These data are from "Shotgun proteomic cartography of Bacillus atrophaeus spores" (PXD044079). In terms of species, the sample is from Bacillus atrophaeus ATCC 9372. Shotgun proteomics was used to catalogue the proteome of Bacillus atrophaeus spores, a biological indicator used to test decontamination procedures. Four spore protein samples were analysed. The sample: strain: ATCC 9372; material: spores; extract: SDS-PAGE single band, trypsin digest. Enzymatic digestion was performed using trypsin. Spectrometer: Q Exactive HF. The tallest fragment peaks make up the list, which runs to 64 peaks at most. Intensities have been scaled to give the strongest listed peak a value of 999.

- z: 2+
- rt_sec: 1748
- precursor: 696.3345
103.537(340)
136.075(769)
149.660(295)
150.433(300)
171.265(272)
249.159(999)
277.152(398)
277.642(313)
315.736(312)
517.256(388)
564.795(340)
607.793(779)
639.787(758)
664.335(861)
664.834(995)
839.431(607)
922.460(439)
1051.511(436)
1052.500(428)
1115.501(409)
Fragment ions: {"immonium Y": 136.075, "a_2": 249.159, "b_2": 277.152, "y_10-CH4SO 2+": 607.793, "y_10 2+": 639.787, "parent-CH4SO 2+": 664.335, "parent-CH4SO 2+ isotope": 664.834, "y_7": 839.431, "y_9-CH4SO": 1051.511, "y_9": 1115.501}
Ranked matches: {"IYEM[+15.9949]SSNKTFR": "90%"}
Modifications: oxidation on M4 | Theoretical neutral mass: 1390.6551 Da | Precursor error: -0.5 ppm | Explained intensity: 67% | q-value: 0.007 | Taxon: Bacillus atrophaeus | Precursor neutral mass: 1390.654 Da | Order taken from the database: E3-M4, S5-R11